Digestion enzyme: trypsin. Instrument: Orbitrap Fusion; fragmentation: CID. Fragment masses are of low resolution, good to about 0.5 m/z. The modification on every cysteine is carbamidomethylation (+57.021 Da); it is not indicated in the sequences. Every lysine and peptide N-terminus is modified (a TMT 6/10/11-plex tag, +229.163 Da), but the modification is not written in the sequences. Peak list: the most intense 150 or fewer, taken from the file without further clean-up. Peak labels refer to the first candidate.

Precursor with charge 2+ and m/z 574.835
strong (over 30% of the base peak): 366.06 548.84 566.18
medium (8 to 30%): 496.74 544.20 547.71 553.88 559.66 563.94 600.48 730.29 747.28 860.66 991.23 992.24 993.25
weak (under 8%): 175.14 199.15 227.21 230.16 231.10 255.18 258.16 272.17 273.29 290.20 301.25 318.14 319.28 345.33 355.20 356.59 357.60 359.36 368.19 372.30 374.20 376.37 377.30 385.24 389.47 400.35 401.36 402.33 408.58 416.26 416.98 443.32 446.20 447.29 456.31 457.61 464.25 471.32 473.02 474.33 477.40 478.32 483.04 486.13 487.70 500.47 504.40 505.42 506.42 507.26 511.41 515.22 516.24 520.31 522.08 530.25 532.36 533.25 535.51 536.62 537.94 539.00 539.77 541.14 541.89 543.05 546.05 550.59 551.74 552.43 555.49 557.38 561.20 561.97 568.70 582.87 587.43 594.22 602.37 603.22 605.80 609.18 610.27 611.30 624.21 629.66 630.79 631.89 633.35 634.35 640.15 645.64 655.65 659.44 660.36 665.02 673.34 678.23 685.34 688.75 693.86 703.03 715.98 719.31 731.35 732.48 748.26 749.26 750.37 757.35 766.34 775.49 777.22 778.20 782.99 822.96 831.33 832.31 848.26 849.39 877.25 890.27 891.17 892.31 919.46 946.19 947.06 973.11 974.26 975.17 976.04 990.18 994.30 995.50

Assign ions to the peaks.
548.84 [y4]; 749.26 [y6]; 848.26 [y7]; 301.25 [b1]; 471.32 [b3]; 600.48 [b4]; 747.28 [b5]; 974.26 [b7]; 366.06 [y6-H2O++]; 566.18 [prec-H2O++]; 748.26 [b5 isotope]; 750.37 [y6 isotope]; 849.39 [y7 isotope]; 975.17 [b7 isotope]

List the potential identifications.
AVAEFLNR
Probability correct: 99%
Close rivals: none in contention